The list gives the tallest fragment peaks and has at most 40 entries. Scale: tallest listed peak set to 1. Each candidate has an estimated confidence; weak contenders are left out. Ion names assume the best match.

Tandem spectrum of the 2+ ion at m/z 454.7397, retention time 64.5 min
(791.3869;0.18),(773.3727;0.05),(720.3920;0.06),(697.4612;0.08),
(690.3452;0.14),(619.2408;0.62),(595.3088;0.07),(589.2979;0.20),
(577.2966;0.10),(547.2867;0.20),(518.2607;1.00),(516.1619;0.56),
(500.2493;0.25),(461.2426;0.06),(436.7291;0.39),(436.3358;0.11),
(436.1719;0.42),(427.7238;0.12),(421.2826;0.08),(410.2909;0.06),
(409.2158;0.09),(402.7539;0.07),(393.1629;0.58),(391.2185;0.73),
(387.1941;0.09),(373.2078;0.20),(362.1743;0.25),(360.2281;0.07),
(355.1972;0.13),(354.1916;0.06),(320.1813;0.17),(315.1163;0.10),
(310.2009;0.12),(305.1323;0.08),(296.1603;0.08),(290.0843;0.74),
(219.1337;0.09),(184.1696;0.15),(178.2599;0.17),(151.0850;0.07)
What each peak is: y2 219.13 | b3-H2O 296.16 | y3 320.18 | y4-H2O 373.21 | y4 391.22 | b5-H2O 500.25 | b5 518.26 | y6-H2O 577.30 | b6 589.30 | y6 595.31 | b7 690.35 | b8 791.39
Candidate peptides:
#1 EAIGFATTV | 99%
Modifications: none; Chemical formula: C41H65N9O14; Theoretical neutral mass: 907.4651 Da; Bond coverage: 5 of 8; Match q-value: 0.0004

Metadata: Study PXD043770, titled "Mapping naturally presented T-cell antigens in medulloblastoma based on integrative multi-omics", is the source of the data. Sample species: Homo sapiens. The sample: material: brain tumor tissue; clinical group: medulloblastoma; extract: HLA class I immunoprecipitation (W6/32). Sample preparation did not include digestion with a protease. The instrument in this experiment was Orbitrap Fusion Lumos; ions were fragmented by CID.